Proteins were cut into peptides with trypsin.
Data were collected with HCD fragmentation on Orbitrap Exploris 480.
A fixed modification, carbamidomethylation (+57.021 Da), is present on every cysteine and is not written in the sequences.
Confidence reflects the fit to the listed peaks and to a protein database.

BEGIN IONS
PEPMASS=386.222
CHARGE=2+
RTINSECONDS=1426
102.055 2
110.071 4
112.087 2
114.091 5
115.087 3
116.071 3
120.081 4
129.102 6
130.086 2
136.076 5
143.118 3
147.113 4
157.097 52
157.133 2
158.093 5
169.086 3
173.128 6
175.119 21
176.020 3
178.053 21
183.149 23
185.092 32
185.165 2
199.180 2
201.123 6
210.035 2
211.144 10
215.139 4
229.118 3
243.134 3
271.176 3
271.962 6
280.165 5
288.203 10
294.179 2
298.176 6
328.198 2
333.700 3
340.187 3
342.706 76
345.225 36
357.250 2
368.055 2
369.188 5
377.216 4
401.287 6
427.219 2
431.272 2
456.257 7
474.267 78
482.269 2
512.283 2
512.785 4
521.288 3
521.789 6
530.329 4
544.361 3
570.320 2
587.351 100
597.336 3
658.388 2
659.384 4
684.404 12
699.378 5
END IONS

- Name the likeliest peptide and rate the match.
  {"SPLEGLR": "high"}

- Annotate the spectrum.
  587.351 (y5) | 474.267 (y4) | 342.706 (y6 2+) | 157.097 (a2) | 345.225 (y3) | 185.092 (b2) | 183.149 (PL-CO internal) | 175.119 (y1) | 684.404 (y6) | 211.144 (PL internal) | 288.203 (y2) | 456.257 (y4-H2O) | 298.176 (b3) | 158.093 (y1-NH3) | 280.165 (b3-H2O) | 215.139 (LE-CO internal) | 377.216 (prec-H2O 2+) | 340.187 (PLE internal) | 271.176 (y2-NH3) | 243.134 (LE internal) | 333.700 (y6-H2O 2+) | 328.198 (y3-NH3) | 427.219 (b4) | 570.320 (y5-NH3) | 112.087 (imm R-NH3) | 102.055 (imm E) | 294.179 (y5 2+)

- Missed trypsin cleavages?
  No.

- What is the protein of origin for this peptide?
  Thymidylate kinase (tmk, A0AB37XDM8, Streptomyces albidoflavus), residues 269 to 275 (not unique: other genes encoding it, 8).